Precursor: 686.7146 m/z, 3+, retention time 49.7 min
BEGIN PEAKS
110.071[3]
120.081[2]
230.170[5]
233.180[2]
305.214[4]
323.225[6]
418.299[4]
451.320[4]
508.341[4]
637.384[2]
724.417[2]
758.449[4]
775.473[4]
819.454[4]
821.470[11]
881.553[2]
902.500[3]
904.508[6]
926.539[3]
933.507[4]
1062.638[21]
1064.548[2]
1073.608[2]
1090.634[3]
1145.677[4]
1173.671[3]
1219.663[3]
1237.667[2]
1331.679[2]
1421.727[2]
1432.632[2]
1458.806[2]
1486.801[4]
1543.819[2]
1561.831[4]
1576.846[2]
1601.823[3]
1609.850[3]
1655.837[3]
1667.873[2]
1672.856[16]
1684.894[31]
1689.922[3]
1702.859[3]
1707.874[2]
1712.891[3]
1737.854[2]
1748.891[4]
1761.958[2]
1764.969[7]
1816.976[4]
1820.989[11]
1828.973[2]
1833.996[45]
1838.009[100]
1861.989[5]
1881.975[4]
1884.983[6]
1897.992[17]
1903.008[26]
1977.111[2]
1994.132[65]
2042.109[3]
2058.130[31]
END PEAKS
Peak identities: 451.320 = y1, 508.341 = y2, 637.384 = y3, 724.417 = y4, 821.470 = y5, 418.299 = b1, 775.473 = b4, 1090.634 = b7, 1237.667 = b8, 904.508 = y6-CH4SO, 1576.846 = y12-CH4SO, 758.449 = b4-NH3, 926.539 = b6-NH3, 1073.608 = b7-NH3, 1173.671 = b8-CH4SO, 1219.663 = b8-H2O, 1486.801 = b11-CH4SO, 1543.819 = b12-CH4SO, 1062.638 = a7, 2058.130 = precursor, 120.081 = immonium F, 305.214 = intact tag
Best match: (tmtpro)-ISNRPAFM(ox)PSEGK(tmtpro)
Match probability: 0.90
Other candidates: -
Monoisotopic mass: 2057.1225 Da
Intensity explained: 23%
Backbone bonds with an ion: 8 of 12
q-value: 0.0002
Organism: Rattus norvegicus
Neutral mass: 2057.122 Da
Residues the ladder does not order: S2-R4, P5-F7

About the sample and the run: The origin of the sample is Rattus norvegicus. Experimental condition: material: hippocampus; time: young adult (8 weeks old at start); tmt mix: ethanol gavage and water gavage rats; fraction: 9. Digestion was done with trypsin. MS/MS acquired on Q Exactive HF.